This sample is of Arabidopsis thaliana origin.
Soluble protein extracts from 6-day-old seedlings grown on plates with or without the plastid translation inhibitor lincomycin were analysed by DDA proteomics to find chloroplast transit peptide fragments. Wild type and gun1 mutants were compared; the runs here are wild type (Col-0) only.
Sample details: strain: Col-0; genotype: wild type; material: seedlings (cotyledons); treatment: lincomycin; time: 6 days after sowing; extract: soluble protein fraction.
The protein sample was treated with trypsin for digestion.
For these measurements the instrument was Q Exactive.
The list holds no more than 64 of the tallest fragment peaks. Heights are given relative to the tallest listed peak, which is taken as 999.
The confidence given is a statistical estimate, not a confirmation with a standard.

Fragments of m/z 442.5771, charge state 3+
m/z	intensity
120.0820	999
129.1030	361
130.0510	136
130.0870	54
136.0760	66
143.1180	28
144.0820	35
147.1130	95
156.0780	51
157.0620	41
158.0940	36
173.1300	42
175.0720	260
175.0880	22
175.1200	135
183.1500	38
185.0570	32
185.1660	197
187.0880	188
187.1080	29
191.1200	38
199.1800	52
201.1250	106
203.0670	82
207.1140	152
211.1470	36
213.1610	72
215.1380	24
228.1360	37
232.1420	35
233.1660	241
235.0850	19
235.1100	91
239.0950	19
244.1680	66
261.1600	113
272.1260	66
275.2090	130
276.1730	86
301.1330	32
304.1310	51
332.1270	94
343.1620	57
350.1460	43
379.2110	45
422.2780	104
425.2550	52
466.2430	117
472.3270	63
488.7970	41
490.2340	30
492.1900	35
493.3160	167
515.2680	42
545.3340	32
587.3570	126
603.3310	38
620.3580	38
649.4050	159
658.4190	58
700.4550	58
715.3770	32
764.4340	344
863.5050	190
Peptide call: DSFLVDGVAFKK 0.99
Chemical formula: C62H96N14O18 | Calculated monoisotopic mass: 1324.7027 Da | Mass error: +5.1 ppm | Intensity explained: 66% | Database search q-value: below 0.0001 | Protein: T-complex protein 1 subunit eta (CCT7, Q9SF16) | Protein positions: 210-221 | Taxon: Arabidopsis thaliana | Measured neutral mass: 1324.709 Da | Order not shown by the fragments: D1-S2, G7-V8
Peak assignments: [(120.0820, "Imm-F"), (129.1030, "y1-H2O"), (130.0870, "y1-NH3"), (147.1130, "y1"), (175.0720, "a2"), (185.0570, "b2-H2O"), (185.1660, "int LV-CO"), (203.0670, "b2"), (207.1140, "int SF-CO"), (213.1610, "int LV"), (228.1360, "int GVA"), (233.1660, "int FL-CO"), (235.1100, "int SF"), (261.1600, "int FL"), (272.1260, "int VDG"), (275.2090, "y2"), (276.1730, "int FK"), (332.1270, "b3-H2O"), (343.1620, "int DGVA"), (422.2780, "y3"), (488.7970, "y9++"), (493.3160, "y4"), (649.4050, "y6"), (764.4340, "y7"), (863.5050, "y8")]